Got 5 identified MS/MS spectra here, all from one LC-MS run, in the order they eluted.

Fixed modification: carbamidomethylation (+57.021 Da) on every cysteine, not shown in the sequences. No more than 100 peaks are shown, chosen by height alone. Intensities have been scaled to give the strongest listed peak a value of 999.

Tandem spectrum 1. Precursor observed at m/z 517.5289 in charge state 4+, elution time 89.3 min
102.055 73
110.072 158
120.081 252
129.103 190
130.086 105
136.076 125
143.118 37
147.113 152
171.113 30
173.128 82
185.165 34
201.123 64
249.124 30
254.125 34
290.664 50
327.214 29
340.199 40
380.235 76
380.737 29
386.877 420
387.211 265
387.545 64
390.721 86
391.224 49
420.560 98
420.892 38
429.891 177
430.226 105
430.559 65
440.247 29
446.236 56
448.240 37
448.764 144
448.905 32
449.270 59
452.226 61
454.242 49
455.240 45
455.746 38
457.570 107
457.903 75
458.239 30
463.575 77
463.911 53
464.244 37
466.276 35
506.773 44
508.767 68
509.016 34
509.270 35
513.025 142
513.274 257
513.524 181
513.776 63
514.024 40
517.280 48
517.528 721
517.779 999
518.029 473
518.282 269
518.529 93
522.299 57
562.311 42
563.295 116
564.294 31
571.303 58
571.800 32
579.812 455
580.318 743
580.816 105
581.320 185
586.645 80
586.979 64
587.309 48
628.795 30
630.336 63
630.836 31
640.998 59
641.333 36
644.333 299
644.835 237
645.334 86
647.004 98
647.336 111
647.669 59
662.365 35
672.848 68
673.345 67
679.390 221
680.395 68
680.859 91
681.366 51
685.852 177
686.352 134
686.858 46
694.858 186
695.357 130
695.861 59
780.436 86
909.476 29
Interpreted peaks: 147.11 (y1); 466.28 (y3); 580.32 (y4); 290.66 (y4++); 679.39 (y5); 340.20 (y5++); 780.44 (y6); 390.72 (y6++); 909.48 (y7); 327.21 (b3); 380.24 (b6++); 448.76 (b7++); 522.30 (b8++); 579.81 (b9++); 386.88 (b9+++); 644.33 (b10++); 429.89 (b10+++); 694.86 (b11++); 463.58 (b11+++); 586.65 (b14+++); 641.00 (b15+++); 129.10 (y1-H2O); 130.09 (y1-NH3); 562.31 (y4-H2O); 563.30 (y4-NH3); 662.37 (y5-NH3); 446.24 (y7-H2O++); 440.25 (b7-NH3++); 571.30 (b9-NH3++); 685.85 (b11-H2O++); 513.03 (prec-H2O++++); 513.27 (prec-NH3++++); 517.53 (prec++++); 143.12 (internal IG-CO); 171.11 (internal IG); 173.13 (internal TV-CO); 201.12 (internal TV); 102.06 (Imm-E); 110.07 (Imm-H); 120.08 (Imm-F); 136.08 (Imm-Y); 380.74 (b6++ iso1); 387.21 (b9+++ iso1); 387.55 (b9+++ iso2); 391.22 (y6++ iso1); 430.23 (b10+++ iso1); 430.56 (b10+++ iso2); 463.91 (b11+++ iso1); 464.24 (b11+++ iso2); 513.52 (prec-NH3++++ iso1); 513.78 (prec-NH3++++ iso2); 514.02 (prec-NH3++++ iso3); 517.78 (prec++++ iso1); 518.03 (prec++++ iso2); 518.28 (prec++++ iso3); 564.29 (y4-NH3 iso1); 571.80 (b9-NH3++ iso1); 581.32 (y4 iso1); 586.98 (b14+++ iso1); 587.31 (b14+++ iso2); 641.33 (b15+++ iso1); 644.84 (b10++ iso1); 645.33 (b10++ iso2); 680.40 (y5 iso1); 686.35 (b11-H2O++ iso1); 686.86 (b11-H2O++ iso2); 695.36 (b11++ iso1); 695.86 (b11++ iso2)
Call: RIGLYRHFDETVNRYK 99%
Mods: none; Matched intensity: 84%; Protein match: Dolichyl-diphosphooligosaccharide--protein glycosyltransferase subunit 1 (RPN1, P04843); Order taken from the database: R1-G3, L4-R6

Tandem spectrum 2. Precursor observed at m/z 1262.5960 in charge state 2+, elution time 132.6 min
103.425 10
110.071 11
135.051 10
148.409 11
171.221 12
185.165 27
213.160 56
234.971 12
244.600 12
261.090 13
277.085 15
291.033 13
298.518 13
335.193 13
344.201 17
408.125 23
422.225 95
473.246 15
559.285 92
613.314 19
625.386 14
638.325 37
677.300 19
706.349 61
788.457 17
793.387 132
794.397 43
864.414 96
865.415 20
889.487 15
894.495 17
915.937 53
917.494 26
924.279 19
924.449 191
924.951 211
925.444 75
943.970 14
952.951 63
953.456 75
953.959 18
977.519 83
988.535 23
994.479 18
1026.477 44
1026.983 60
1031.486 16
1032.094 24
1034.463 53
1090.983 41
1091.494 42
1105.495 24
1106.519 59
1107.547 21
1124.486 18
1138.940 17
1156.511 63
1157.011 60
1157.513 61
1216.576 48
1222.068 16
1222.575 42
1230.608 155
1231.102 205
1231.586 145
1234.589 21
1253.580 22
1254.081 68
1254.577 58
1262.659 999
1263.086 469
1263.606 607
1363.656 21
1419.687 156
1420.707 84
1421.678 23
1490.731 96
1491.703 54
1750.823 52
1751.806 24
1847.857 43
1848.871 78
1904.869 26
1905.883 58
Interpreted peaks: 335.19 (y3); 422.23 (y4); 559.29 (y5); 706.35 (y6); 793.39 (y7); 864.41 (y8); 977.52 (y9); 1234.59 (y11); 1419.69 (y13); 1490.73 (y14); 1750.82 (y16); 1847.86 (y17); 924.45 (y17++); 952.95 (y18++); 1026.48 (y19++); 1090.98 (y20++); 1156.51 (y21++); 213.16 (b2); 344.20 (b3); 473.25 (b4); 677.30 (b6); 1034.46 (b9); 1105.50 (b10); 1216.58 (y11-H2O); 915.94 (y17-NH3++); 943.97 (y18-H2O++); 994.48 (y19-CH4SO++); 185.17 (a2); 1253.58 (prec-H2O++); 1254.08 (prec-NH3++); 261.09 (internal ME); 277.09 (internal EM[Oxidation]); 408.13 (internal MEM[Oxidation]); 110.07 (Imm-H); 794.40 (y7 iso1); 865.42 (y8 iso1); 924.95 (y17++ iso1); 925.44 (y17++ iso2); 953.46 (y18++ iso1); 953.96 (y18++ iso2); 1026.98 (y19++ iso1); 1091.49 (y20++ iso1); 1157.01 (y21++ iso1); 1157.51 (y21++ iso2); 1254.58 (prec-NH3++ iso1); 1848.87 (y17 iso1)
Call: VLMEM[Oxidation]GPPYAGQQELASFHSTSK 99%
Mods: oxidation on M5; Matched intensity: 44%; Protein match: Alanine aminotransferase 1 (GPT, P24298); Order taken from the database: V1-L2, P8-Y9, G11-Q12, Q13-E14, T21-K23

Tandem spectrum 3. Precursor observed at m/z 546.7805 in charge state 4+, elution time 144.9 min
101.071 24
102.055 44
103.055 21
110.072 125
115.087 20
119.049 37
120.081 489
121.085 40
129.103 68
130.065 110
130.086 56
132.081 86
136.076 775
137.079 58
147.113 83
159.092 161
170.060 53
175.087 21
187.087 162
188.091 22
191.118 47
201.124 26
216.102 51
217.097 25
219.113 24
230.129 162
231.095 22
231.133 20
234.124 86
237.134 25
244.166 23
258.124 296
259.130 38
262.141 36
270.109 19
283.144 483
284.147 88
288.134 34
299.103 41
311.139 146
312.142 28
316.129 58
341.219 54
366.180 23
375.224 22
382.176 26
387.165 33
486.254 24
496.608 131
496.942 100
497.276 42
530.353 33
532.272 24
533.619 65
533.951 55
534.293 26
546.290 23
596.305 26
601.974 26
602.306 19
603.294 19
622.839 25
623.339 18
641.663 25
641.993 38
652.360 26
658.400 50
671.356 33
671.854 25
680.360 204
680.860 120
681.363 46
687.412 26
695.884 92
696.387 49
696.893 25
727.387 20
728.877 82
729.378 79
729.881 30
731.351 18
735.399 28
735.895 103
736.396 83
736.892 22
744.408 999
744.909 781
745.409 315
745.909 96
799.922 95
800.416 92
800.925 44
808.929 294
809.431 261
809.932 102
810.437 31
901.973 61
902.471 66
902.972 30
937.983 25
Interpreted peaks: 147.11 (y1); 658.40 (y5); 652.36 (y10++); 695.88 (y11++); 744.41 (y12++); 496.61 (y12+++); 808.93 (y13++); 901.97 (y14++); 311.14 (b2); 382.18 (b3); 129.10 (y1-H2O); 130.09 (y1-NH3); 735.40 (y12-H2O++); 735.90 (y12-NH3++); 799.92 (y13-H2O++); 283.14 (a2); 191.12 (internal FA-CO); 219.11 (internal FA); 230.13 (internal AW-CO); 258.12 (internal AW); 288.13 (internal WE-CO); 316.13 (internal WE); 387.17 (internal AWE); 603.29 (internal PSFRD); 731.35 (internal PSFRDQ); 101.07 (Imm-Q); 102.06 (Imm-E); 120.08 (Imm-F); 136.08 (Imm-Y); 159.09 (Imm-W); 121.09 (Imm-F iso1); 137.08 (Imm-Y iso1); 231.13 (internal AW-CO iso1); 259.13 (internal AW iso1); 284.15 (a2 iso1); 312.14 (b2 iso1); 496.94 (y12+++ iso1); 497.28 (y12+++ iso2); 696.39 (y11++ iso1); 696.89 (y11++ iso2); 736.40 (y12-NH3++ iso1); 736.89 (y12-NH3++ iso2); 744.91 (y12++ iso1); 745.41 (y12++ iso2); 745.91 (y12++ iso3); 809.43 (y13++ iso1); 809.93 (y13++ iso2); 810.44 (y13++ iso3); 902.47 (y14++ iso1); 902.97 (y14++ iso2)
Call: YFAWEPSFRDQVQNLRK 99%
Mods: none; Matched intensity: 75%; Protein match: ATP-binding cassette sub-family C member 2 (ABCC2, Q92887); Order taken from the database: Y1-F2, F8-V12, Q13-R16

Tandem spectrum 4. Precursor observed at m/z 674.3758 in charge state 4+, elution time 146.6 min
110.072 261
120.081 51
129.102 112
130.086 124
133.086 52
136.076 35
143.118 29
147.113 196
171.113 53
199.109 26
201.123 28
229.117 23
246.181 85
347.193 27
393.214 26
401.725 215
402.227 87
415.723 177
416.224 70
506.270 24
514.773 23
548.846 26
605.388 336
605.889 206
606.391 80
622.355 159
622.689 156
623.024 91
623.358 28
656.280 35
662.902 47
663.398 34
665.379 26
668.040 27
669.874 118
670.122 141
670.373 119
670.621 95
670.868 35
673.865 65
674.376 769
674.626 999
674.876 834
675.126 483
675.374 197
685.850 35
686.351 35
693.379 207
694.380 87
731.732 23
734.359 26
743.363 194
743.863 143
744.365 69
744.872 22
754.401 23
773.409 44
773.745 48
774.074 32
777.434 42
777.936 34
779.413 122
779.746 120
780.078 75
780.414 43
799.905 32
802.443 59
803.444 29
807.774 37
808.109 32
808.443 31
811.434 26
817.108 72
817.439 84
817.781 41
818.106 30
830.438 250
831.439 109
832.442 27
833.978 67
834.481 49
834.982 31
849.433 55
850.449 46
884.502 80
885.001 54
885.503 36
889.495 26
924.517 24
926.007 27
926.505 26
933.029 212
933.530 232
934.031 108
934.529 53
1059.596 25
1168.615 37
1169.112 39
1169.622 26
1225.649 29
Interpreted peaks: 147.11 (y1); 246.18 (y2); 548.85 (y10++); 605.39 (y11++); 662.90 (y12++); 777.43 (y14++); 833.98 (y15++); 884.50 (y16++); 933.03 (y17++); 622.36 (y17+++); 668.04 (y18+++); 693.38 (b6); 347.19 (b6++); 830.44 (b7); 415.72 (b7++); 514.77 (b9++); 685.85 (b12++); 743.36 (b13++); 799.91 (b14++); 1168.62 (b21++); 779.41 (b21+++); 817.11 (b22+++); 129.10 (y1-H2O); 130.09 (y1-NH3); 924.52 (y17-NH3++); 734.36 (b13-H2O++); 802.44 (a7); 669.87 (prec-H2O++++); 670.12 (prec-NH3++++); 674.38 (prec++++); 143.12 (internal GL-CO); 171.11 (internal GL); 199.11 (internal PT); 201.12 (internal LS); 229.12 (internal DL); 110.07 (Imm-H); 416.22 (b7++ iso1); 605.89 (y11++ iso1); 606.39 (y11++ iso2); 622.69 (y17+++ iso1); 623.02 (y17+++ iso2); 623.36 (y17+++ iso3); 663.40 (y12++ iso1); 670.37 (prec-NH3++++ iso1); 670.62 (prec-NH3++++ iso2); 670.87 (prec-NH3++++ iso3); 674.63 (prec++++ iso1); 674.88 (prec++++ iso2); 675.13 (prec++++ iso3); 686.35 (b12++ iso1); 694.38 (b6 iso1); 743.86 (b13++ iso1); 744.37 (b13++ iso2); 744.87 (b13++ iso3); 777.94 (y14++ iso1); 779.75 (b21+++ iso1); 780.08 (b21+++ iso2); 780.41 (b21+++ iso3); 803.44 (a7 iso1); 817.44 (b22+++ iso1); 831.44 (b7 iso1); 832.44 (b7 iso2); 834.48 (y15++ iso1); 834.98 (y15++ iso2); 885.00 (y16++ iso1); 885.50 (y16++ iso2); 933.53 (y17++ iso1); 934.03 (y17++ iso2); 934.53 (y17++ iso3); 1169.11 (b21++ iso1); 1169.62 (b21++ iso2)
Call: HRALSQHPTLNDDLPNRIISGLVK 99%
Mods: none; Matched intensity: 86%; Protein match: Flavin-containing monooxygenase 5 (FMO5, P49326); Order taken from the database: H1-Q6, N11-D12, P15-G21

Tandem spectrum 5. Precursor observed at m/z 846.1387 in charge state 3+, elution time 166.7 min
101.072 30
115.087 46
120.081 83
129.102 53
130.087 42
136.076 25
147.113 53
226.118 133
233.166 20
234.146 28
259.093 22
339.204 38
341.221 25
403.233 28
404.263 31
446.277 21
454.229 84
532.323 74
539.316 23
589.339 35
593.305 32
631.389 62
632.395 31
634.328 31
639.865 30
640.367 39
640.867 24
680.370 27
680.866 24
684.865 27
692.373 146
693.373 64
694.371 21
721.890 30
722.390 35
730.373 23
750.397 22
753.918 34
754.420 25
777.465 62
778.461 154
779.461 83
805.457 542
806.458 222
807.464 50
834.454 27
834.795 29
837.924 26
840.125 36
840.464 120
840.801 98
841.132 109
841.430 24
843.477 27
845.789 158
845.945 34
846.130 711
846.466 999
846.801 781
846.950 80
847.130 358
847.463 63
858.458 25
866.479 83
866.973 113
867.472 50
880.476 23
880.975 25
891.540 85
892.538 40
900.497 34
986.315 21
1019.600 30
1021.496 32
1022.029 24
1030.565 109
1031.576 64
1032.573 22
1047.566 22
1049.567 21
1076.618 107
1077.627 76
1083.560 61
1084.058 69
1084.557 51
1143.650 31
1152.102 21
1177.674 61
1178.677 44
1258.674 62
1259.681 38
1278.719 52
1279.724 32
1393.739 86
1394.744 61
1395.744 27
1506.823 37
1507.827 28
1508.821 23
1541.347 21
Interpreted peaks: 147.11 (y1); 404.26 (y3); 532.32 (y4); 631.39 (y5); 778.46 (y6); 891.54 (y7); 446.28 (y7++); 1019.60 (y8); 1076.62 (y9); 1177.67 (y10); 589.34 (y10++); 1278.72 (y11); 639.87 (y11++); 1393.74 (y12); 1506.82 (y13); 753.92 (y13++); 866.48 (y15++); 593.31 (b5); 692.37 (b6); 805.46 (b7); 403.23 (b7++); 1030.57 (b9); 1143.65 (b10); 1258.67 (b11); 680.37 (b12++); 129.10 (y1-H2O); 130.09 (y1-NH3); 721.89 (b13-H2O++); 722.39 (b13-NH3++); 750.40 (b14-H2O++); 777.47 (a7); 840.13 (prec-H2O+++); 840.46 (prec-NH3+++); 846.13 (prec+++); 226.12 (internal PQ); 339.20 (internal LPQ); 454.23 (internal PQID); 101.07 (Imm-Q); 120.08 (Imm-F); 632.40 (y5 iso1); 640.37 (y11++ iso1); 640.87 (y11++ iso2); 680.87 (b12++ iso1); 693.37 (b6 iso1); 694.37 (b6 iso2); 754.42 (y13++ iso1); 779.46 (y6 iso1); 806.46 (b7 iso1); 807.46 (b7 iso2); 840.80 (prec-NH3+++ iso1); 841.13 (prec-NH3+++ iso2); 846.47 (prec+++ iso1); 846.80 (prec+++ iso2); 847.13 (prec+++ iso3); 866.97 (y15++ iso1); 867.47 (y15++ iso2); 892.54 (y7 iso1); 1031.58 (b9 iso1); 1032.57 (b9 iso2); 1077.63 (y9 iso1); 1178.68 (y10 iso1); 1259.68 (b11 iso1); 1279.72 (y11 iso1); 1394.74 (y12 iso1); 1395.74 (y12 iso2); 1507.83 (y13 iso1); 1508.82 (y13 iso2)
Call: RTFSTVLPQIDTTGQLFVQTRK 99%
Mods: none; Matched intensity: 86%; Protein match: Acyl-CoA dehydrogenase family member 11 (ACAD11, Q709F0); Order taken from the database: R1-T5, P8-Q9, T20-R21

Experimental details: Taxon: Homo sapiens. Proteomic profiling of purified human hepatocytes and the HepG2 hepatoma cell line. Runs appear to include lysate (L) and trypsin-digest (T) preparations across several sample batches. Conditions of this sample: method: Q Exactive, LC-MS/MS. Protein cleavage by trypsin. Fragmentation by HCD.